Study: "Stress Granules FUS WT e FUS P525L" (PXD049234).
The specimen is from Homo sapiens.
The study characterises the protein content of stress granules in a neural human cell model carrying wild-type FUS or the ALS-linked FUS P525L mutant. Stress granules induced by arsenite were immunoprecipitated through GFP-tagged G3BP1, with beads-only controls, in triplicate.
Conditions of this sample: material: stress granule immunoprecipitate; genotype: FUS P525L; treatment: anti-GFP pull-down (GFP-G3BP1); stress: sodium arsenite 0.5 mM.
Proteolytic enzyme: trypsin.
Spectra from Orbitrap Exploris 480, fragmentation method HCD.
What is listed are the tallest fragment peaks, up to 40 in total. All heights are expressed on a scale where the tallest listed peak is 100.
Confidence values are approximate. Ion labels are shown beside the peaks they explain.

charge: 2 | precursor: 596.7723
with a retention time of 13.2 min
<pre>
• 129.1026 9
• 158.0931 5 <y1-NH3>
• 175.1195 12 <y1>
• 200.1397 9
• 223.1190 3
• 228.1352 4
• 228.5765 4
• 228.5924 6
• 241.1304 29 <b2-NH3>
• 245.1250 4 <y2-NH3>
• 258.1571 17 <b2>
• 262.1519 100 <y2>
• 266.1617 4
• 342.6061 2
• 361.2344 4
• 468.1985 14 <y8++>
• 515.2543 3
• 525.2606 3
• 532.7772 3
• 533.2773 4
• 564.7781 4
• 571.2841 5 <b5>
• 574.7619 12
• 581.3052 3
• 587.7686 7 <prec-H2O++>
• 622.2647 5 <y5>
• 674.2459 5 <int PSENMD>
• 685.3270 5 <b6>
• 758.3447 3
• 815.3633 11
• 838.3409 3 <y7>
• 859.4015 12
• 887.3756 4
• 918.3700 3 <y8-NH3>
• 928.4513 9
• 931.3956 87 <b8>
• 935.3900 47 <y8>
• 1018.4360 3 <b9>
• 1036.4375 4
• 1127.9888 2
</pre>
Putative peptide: TRPSENMDSR
How sure: 99%
Chemical formula: C45H77N17O19S
Mass error: -0.2 ppm
Source protein: Signal-induced proliferation-associated 1-like protein 1 (SIPA1L1, O43166)
Residues: 143-152
Species: Homo sapiens